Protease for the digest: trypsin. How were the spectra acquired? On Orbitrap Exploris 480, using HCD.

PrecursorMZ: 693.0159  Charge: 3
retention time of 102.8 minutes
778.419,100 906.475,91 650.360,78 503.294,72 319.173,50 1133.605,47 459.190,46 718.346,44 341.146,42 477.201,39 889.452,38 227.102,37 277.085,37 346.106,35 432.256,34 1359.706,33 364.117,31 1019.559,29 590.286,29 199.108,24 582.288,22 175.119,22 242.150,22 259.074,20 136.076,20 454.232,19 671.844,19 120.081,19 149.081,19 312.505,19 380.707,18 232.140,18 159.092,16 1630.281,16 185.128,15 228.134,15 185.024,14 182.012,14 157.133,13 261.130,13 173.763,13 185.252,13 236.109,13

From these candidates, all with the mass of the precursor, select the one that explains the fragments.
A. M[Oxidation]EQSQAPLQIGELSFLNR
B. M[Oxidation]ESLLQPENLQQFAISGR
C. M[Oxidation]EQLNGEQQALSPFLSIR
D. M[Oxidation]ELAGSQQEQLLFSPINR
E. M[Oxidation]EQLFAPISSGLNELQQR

B, M[Oxidation]ESLLQPENLQQFAISGR.

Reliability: 0.99
Assignments:
- 120.08: immonium F
- 157.13: int AI-CO
- 175.12: y1
- 185.13: int AI
- 199.11: int PE-CO
- 227.10: int PE
- 228.13: int NL
- 232.14: y2
- 242.15: int LQ
- 259.07: b2-H2O
- 277.09: b2
- 319.17: y3
- 341.15: int PEN
- 346.11: b3-H2O
- 364.12: b3
- 380.71: y7-H2O²⁺
- 432.26: y4
- 454.23: int PENL
- 459.19: b4-H2O
- 477.20: b4
- 503.29: y5
- 582.29: int PENLQ
- 590.29: b5
- 650.36: y6
- 671.84: y12-NH3²⁺
- 718.35: b6
- 778.42: y7
- 889.45: y8-NH3
- 906.48: y8
- 1019.56: y9
- 1133.61: y10
- 1359.71: y12